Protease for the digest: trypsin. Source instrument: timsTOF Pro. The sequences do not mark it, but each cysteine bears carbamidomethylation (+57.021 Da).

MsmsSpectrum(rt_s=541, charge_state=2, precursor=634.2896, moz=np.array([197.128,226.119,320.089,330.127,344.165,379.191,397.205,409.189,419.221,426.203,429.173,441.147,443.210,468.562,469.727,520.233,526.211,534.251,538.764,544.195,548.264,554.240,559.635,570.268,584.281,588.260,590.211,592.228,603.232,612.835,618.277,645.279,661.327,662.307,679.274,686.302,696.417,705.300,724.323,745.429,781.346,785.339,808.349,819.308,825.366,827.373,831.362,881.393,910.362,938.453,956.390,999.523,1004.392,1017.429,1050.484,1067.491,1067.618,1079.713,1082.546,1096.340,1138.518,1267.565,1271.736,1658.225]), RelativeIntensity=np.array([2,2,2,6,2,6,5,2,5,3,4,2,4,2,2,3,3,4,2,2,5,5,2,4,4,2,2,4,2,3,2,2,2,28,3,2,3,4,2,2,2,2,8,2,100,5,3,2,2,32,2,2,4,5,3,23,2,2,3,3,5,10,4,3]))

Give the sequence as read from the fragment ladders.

A neutral mass of 1266.565 Da follows from the precursor at m/z 634.2896 with charge 2+.

y ladder (C-terminus first), start = water + proton (19.018):
y ion 419.221: +400.203 = unidentified residues
y ion 548.264: +129.043 = E
y ion 662.307: +114.043 = N
y ion 825.366: +163.059 = Y
y ion 938.453: +113.087 = L/I
y ion 1067.491: +129.038 = E
y ion 1138.518: +71.027 = A
Subtract the last y ion from the whole peptide (MH+): 129.05 = E

Series: b; read from: N-terminus; start: a proton (1.007):
b ion 330.127: +329.120 = unidentified residues
b ion 443.210: +113.083 = L/I

Together the steps give EAELYNE{400.203}, with each open stretch written as its mass. L = Leu or Ile.

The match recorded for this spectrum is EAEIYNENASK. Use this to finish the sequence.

400.203: NASK, 400.207 by calculation
Whole peptide: calculated 1266.573 Da, measured 1266.565.

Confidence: almost certain, 99%
Matched peaks:
  330.127 b3
  419.221 y4
  443.210 b4
  469.727 y8^2+
  520.233 int. EIYN
  534.251 y9^2+
  548.264 y5
  588.260 b5-18
  645.279 y6-17
  662.307 y6
  808.349 y7-17
  825.366 y7
  938.453 y8
  1067.491 y9
  1138.518 y10
  1267.565 precursor